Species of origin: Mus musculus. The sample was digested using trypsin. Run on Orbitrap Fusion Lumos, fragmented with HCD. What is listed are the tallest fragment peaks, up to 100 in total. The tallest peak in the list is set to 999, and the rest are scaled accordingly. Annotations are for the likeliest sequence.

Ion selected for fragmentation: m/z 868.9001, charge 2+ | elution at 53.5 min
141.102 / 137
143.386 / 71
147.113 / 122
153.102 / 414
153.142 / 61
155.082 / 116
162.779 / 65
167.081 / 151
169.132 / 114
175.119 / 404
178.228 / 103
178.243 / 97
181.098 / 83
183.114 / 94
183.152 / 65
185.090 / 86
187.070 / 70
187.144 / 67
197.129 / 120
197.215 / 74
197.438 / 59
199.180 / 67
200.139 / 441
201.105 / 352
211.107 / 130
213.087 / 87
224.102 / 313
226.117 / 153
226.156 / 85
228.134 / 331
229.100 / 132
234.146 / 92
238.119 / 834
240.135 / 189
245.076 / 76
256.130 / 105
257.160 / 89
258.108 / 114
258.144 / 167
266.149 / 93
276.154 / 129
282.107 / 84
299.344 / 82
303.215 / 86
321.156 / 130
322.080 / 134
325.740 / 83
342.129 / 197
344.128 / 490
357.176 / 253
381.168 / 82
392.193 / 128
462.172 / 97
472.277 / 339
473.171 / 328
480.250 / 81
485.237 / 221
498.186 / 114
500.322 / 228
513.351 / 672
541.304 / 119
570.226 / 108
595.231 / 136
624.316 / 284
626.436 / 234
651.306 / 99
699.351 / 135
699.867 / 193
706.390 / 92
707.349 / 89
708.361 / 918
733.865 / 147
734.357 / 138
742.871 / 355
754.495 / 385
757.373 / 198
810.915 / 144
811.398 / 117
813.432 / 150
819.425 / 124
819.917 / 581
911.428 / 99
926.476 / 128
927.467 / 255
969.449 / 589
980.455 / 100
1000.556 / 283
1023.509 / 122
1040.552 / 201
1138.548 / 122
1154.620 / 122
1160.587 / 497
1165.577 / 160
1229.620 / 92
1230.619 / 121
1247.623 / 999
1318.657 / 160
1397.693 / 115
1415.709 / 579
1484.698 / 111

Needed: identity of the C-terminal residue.
Arginine (R)

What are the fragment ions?
175.119 y1+; 303.215 y2+; 513.351 y4+; 626.436 y5+; 754.495 y6+; 1000.556 y8+; 1160.587 y9+; 1247.623 y10+; 624.316 y10++; 1318.657 y11+; 1415.709 y12+; 708.361 y12++; 155.082 b2+; 322.080 b3+; 1229.620 y10-H2O+; 1397.693 y12-H2O+; 699.351 y12-H2O++; 742.871 y13-H3PO4++; 224.102 b3-H3PO4+; 321.156 b4-H3PO4+; 392.193 b5-H3PO4+; 238.119 int. PAS-H2O; 256.130 int. PAS; 357.176 int. DQL; 1230.619 y10-H2O+ isotope

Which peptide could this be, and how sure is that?
GPS(+79.97)PASC(+57.02)MDQLPIKR
ID confidence: 0.99
Also possible: none close